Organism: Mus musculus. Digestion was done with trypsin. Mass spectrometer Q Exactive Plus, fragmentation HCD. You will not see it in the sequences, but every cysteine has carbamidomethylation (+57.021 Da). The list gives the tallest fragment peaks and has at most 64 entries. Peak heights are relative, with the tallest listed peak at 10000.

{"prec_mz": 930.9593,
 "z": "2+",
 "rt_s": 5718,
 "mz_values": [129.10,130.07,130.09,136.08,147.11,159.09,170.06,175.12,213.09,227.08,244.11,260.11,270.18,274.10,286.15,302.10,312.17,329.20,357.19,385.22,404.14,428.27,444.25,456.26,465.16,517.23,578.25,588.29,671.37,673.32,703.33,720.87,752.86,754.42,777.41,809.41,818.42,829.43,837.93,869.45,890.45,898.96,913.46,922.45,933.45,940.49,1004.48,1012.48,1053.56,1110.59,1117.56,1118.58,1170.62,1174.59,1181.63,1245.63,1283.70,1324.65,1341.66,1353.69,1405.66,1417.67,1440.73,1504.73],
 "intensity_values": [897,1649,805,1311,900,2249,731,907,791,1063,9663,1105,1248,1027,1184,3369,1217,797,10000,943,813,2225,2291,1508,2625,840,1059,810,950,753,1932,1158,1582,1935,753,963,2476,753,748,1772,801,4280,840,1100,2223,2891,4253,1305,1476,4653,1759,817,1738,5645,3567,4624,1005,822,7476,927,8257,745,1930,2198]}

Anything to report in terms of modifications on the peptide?
Modified: yes (oxidation on M11).

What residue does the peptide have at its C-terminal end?
That is lysine (K).

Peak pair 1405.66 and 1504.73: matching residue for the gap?
Delta = 99.07; match: valine (V) (residue mass 99.07).

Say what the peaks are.
m/z 357.19: b3
m/z 244.11: b2
m/z 1405.66: y13
m/z 1341.66: y13-CH4SO
m/z 1174.59: y11
m/z 1110.59: y11-CH4SO
m/z 1245.63: y12
m/z 898.96: parent-CH4SO 2+
m/z 1004.48: y9
m/z 1181.63: y12-CH4SO
m/z 940.49: y9-CH4SO
m/z 818.42: y7
m/z 444.25: y4
m/z 159.09: imm W
m/z 428.27: a4
m/z 933.45: y8
m/z 1504.73: y14
m/z 754.42: y7-CH4SO
m/z 703.33: y13 2+
m/z 1440.73: y14-CH4SO
m/z 869.45: y8-CH4SO
m/z 1117.56: y10
m/z 752.86: y14 2+
m/z 456.26: b4
m/z 270.18: int. GLV
m/z 720.87: y14-CH4SO 2+
m/z 260.11: int. VC
m/z 922.45: parent-NH3 2+
m/z 809.41: y15 2+
m/z 147.11: y1
m/z 129.10: y1-H2O
m/z 130.09: y1-NH3
m/z 329.20: a3
m/z 777.41: y15-CH4SO 2+
m/z 1417.67: b13

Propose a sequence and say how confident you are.
1. WGLVCAGLADM[Oxidation]ARPAEK: 0.99